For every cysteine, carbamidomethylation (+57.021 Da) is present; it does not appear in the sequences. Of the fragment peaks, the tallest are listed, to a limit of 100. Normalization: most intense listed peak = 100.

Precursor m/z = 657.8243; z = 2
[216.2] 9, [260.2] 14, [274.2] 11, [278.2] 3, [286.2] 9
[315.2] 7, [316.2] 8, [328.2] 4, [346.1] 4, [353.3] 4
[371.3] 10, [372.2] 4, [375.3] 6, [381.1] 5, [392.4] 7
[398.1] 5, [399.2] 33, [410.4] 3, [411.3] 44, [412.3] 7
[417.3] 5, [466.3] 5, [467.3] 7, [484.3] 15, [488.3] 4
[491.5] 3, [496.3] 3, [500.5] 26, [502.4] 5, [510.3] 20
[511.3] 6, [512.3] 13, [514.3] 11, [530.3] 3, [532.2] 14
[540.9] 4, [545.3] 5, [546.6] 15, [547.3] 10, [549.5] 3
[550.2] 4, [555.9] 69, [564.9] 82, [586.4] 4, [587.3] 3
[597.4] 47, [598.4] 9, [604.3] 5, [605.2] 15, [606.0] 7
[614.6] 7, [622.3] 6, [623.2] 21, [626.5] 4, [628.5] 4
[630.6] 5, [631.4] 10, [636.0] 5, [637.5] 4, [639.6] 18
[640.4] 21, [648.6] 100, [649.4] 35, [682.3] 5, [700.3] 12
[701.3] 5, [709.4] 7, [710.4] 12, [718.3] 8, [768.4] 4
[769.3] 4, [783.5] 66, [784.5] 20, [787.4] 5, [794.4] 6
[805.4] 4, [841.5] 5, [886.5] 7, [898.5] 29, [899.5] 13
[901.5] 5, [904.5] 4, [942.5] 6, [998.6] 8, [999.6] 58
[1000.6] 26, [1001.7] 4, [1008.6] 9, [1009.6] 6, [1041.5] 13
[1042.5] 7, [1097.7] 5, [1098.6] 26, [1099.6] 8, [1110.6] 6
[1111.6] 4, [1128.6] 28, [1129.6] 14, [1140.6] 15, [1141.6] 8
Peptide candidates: {"SVETDWSVHVR": "99%"}
Mods: none
Formula: C57H87N17O19
Calculated monoisotopic mass: 1313.6364 Da
Precursor error: -1.8 ppm
Backbone bonds with an ion: 9 of 10
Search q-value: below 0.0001
Neutral mass: 1313.634 Da
Order taken from the database: S1-V2
Peak labels:
274.2,y2
316.2,b3
399.2,b4-H2O
411.3,y3
412.3,y3 13C
417.3,b4
500.5,y8^2+
510.3,y4
511.3,y4 13C
514.3,b5-H2O
532.2,b5
555.9,y9-H2O^2+
564.9,y9^2+
597.4,y5
598.4,y5 13C
648.6,p-H2O^2+
700.3,b6-H2O
701.3,b6-H2O 13C
718.3,b6
783.5,y6
784.5,y6 13C
787.4,b7-H2O
805.4,b7
886.5,b8-H2O
898.5,y7
899.5,y7 13C
904.5,b8
999.6,y8
1000.6,y8 13C
1041.5,b9
1042.5,b9 13C
1110.6,y9-H2O
1128.6,y9
1129.6,y9 13C
1140.6,b10
1141.6,b10 13C

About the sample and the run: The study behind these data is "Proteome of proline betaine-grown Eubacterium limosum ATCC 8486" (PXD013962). Sampled organism(s): Eubacterium limosum. Sample details: strain: ATCC 8486; material: cells; medium: defined medium with 50 mM proline betaine; treatment: growth substrate proline betaine. The protease here was trypsin. Measurements were performed with Orbitrap Fusion as the instrument. MS2 resolution: low (0.5 m/z tolerance).